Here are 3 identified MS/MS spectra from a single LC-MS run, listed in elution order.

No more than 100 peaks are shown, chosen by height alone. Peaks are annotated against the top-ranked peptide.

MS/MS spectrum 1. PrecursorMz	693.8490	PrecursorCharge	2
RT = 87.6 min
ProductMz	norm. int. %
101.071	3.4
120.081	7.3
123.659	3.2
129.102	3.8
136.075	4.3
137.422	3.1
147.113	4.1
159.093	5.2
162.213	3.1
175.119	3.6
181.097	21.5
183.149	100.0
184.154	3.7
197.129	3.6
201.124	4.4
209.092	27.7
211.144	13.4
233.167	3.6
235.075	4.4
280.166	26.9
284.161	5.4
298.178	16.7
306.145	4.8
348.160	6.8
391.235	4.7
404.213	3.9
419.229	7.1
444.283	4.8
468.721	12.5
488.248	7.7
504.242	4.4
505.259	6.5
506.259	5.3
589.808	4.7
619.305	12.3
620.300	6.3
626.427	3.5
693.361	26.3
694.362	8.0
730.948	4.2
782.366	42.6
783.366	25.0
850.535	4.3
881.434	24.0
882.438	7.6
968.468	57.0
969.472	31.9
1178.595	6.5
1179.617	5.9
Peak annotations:
| m/z | ion |
|---|---|
| 147.113 | y1 +K |
| 404.213 | y4 +AGE |
| 505.259 | y5 +T |
| 619.305 | y6 +N |
| 782.366 | y7 +Y |
| 881.434 | y8 +V |
| 968.468 | y9 +S |
| 1178.595 | y11 +PI |
| 589.808 | y11 2+ |
| 209.092 | b2 +[Gln->pyro-Glu]-QP |
| 306.145 | b3 +P |
| 419.229 | b4 +I |
| 129.102 | y1-H2O |
| 488.248 | b5-H2O |
| 181.097 | a2 |
| 391.235 | a4 |
| 183.149 | internal PI-CO |
| 201.124 | internal IS |
| 211.144 | internal PI |
| 280.166 | internal PIS-H2O |
| 298.178 | internal PIS |
| 101.071 | imm. Q |
| 136.075 | imm. Y |
| 184.154 | internal PI-CO M+1 |
| 783.366 | y7 M+1 |
| 882.438 | y8 M+1 |
| 969.472 | y9 M+1 |
Possible peptides:
#1 [Gln->pyro-Glu]-QPPISVYNTAGEK | high, 99%
Protein match: Bile salt export pump (ABCB11, O95342) | Observed mass: 1385.683 Da | Order taken from the database: Q1-P2, A10-E12

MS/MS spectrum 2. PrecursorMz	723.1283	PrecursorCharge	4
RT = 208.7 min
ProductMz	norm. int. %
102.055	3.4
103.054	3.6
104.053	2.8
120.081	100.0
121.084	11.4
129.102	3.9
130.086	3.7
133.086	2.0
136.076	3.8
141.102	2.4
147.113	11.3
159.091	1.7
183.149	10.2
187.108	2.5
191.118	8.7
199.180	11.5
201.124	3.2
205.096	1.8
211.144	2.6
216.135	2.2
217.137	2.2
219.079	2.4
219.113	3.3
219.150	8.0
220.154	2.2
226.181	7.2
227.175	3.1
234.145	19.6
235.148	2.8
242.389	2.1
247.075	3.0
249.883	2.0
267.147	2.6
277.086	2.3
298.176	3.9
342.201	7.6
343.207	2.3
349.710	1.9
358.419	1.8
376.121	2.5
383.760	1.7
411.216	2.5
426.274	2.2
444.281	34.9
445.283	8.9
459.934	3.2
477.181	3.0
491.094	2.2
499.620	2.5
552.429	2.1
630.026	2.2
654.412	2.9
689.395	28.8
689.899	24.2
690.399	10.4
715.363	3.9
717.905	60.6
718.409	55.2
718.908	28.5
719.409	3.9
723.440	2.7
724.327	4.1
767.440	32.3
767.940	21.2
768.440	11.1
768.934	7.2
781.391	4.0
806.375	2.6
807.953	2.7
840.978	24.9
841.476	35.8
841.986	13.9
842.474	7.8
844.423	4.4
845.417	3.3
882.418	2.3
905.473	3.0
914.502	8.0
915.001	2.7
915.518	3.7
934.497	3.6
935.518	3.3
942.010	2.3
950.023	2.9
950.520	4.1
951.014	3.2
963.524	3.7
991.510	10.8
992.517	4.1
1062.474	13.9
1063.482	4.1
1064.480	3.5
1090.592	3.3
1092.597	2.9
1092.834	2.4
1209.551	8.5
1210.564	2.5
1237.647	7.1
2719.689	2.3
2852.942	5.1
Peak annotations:
| m/z | ion |
|---|---|
| 147.113 | y1 +K |
| 234.145 | y2 +S |
| 444.281 | y4 +PI |
| 654.412 | y6 +PI |
| 689.395 | y13 2+ |
| 459.934 | y13 3+ |
| 717.905 | y14 2+ +G |
| 767.440 | y15 2+ +V |
| 840.978 | y16 2+ +F |
| 914.502 | y17 2+ +F |
| 950.023 | y18 2+ +A |
| 227.175 | b2 +LL |
| 342.201 | b3 +D |
| 715.363 | b6 +MEL |
| 1062.474 | b9 +EM[Oxidation]A |
| 1209.551 | b10 +F |
| 129.102 | y1-H2O |
| 130.086 | y1-NH3 |
| 216.135 | y2-H2O |
| 426.274 | y4-H2O |
| 199.180 | a2 |
| 183.149 | internal PI-CO |
| 191.118 | internal AF-CO |
| 201.124 | internal IS |
| 211.144 | internal PI |
| 219.079 | internal M[Oxidation]A |
| 219.113 | internal AF |
| 247.075 | internal DM |
| 277.086 | internal EM[Oxidation] |
| 298.176 | internal PIS |
| 102.055 | imm. E |
| 104.053 | imm. M |
| 120.081 | imm. F |
| 121.084 | imm. F M+1 |
| 235.148 | y2 M+1 |
| 343.207 | b3 M+1 |
| 445.283 | y4 M+1 |
| 689.899 | y13 2+ M+1 |
| 690.399 | y13 2+ M+2 |
| 718.409 | y14 2+ M+1 |
| 718.908 | y14 2+ M+2 |
| 719.409 | y14 2+ M+3 |
| 767.940 | y15 2+ M+1 |
| 768.440 | y15 2+ M+2 |
| 841.476 | y16 2+ M+1 |
| 915.001 | y17 2+ M+1 |
| 950.520 | y18 2+ M+1 |
| 951.014 | y18 2+ M+2 |
| 1063.482 | b9 M+1 |
| 1064.480 | b9 M+2 |
| 1210.564 | b10 M+1 |
Possible peptides:
#1 LLDMELEM[Oxidation]AFFVGPGNRLGEPIPISK | fairly high, 95%
#2 LLDM[Oxidation]ELEMAFFVGPGNRLGEPIPISK | very low, 5%
Protein match: Fumarylacetoacetase (FAH, P16930) | Observed mass: 2888.484 Da | Order taken from the database: M4-L6, E7-M8, P14-E20, P21-I22, P23-I24

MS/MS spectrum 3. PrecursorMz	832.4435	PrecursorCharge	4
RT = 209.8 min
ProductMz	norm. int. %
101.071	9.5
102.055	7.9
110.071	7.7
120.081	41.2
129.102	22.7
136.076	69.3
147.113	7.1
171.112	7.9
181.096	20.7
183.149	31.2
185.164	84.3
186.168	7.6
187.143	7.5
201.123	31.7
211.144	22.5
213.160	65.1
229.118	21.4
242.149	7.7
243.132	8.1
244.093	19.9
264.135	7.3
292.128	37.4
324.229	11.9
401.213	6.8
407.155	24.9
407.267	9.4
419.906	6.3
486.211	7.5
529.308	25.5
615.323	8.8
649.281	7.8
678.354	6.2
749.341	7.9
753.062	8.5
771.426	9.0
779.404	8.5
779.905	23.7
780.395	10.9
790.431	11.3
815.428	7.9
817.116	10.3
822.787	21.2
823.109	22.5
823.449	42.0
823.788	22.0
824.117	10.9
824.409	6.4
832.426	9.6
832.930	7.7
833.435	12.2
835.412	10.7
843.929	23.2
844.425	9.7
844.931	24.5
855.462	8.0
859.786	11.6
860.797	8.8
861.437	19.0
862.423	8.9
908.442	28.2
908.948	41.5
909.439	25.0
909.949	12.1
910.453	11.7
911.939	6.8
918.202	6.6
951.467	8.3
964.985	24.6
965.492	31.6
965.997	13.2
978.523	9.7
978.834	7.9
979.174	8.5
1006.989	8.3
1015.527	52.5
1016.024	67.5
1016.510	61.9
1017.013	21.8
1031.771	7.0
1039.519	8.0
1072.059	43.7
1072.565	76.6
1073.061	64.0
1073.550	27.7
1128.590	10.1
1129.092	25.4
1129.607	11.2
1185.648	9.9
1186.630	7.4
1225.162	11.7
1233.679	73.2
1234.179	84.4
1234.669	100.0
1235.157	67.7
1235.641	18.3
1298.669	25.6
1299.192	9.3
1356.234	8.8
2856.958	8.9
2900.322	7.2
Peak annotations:
| m/z | ion |
|---|---|
| 147.113 | y1 +K |
| 529.308 | y4 +PER |
| 978.523 | y8 |
| 615.323 | y10 2+ +HN |
| 779.404 | y13 2+ +SIQ |
| 843.929 | y14 2+ +E |
| 908.442 | y15 2+ +E |
| 964.985 | y16 2+ +I |
| 1015.527 | y17 2+ +T |
| 1072.059 | y18 2+ +L |
| 1128.590 | y19 2+ +I |
| 790.431 | y20 3+ +L |
| 1233.679 | y21 2+ +P |
| 822.787 | y21 3+ |
| 213.160 | b2 +IV |
| 861.437 | b7 |
| 129.102 | y1-H2O |
| 835.412 | y14-NH3 2+ |
| 1006.989 | y17-NH3 2+ |
| 1225.162 | y21-NH3 2+ |
| 185.164 | a2 |
| 833.435 | a7 |
| 183.149 | internal PL-CO |
| 201.123 | internal SI |
| 211.144 | internal PL |
| 229.118 | internal DL |
| 242.149 | internal IQ |
| 243.132 | internal LE |
| 244.093 | internal QD |
| 264.135 | internal YQ-CO |
| 292.128 | internal YQ |
| 324.229 | internal PLI |
| 407.155 | internal YQD |
| 101.071 | imm. Q |
| 102.055 | imm. E |
| 110.071 | imm. H |
| 120.081 | imm. F |
| 136.076 | imm. Y |
| 186.168 | a2 M+1 |
| 844.425 | y14 2+ M+1 |
| 908.948 | y15 2+ M+1 |
| 965.492 | y16 2+ M+1 |
| 965.997 | y16 2+ M+2 |
| 1016.024 | y17 2+ M+1 |
| 1072.565 | y18 2+ M+1 |
| 1073.061 | y18 2+ M+2 |
| 1129.092 | y19 2+ M+1 |
| 1234.179 | y21 2+ M+1 |
Possible peptides:
#1 IVYQDLEPLILTIEESIQHNSSFKPERK | high, 99%
Protein match: Aldehyde oxidase (AOX1, Q06278) | Observed mass: 3325.745 Da | Order taken from the database: I1-V2, Y3-E7, S16-Q18, H19-N20, S21-K24, P25-R27

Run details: Source organism: Homo sapiens. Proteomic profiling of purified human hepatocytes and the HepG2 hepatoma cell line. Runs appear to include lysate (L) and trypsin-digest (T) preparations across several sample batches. Recorded for this sample: method: Q Exactive, LC-MS/MS. Digest: trypsin. Fragmented by HCD.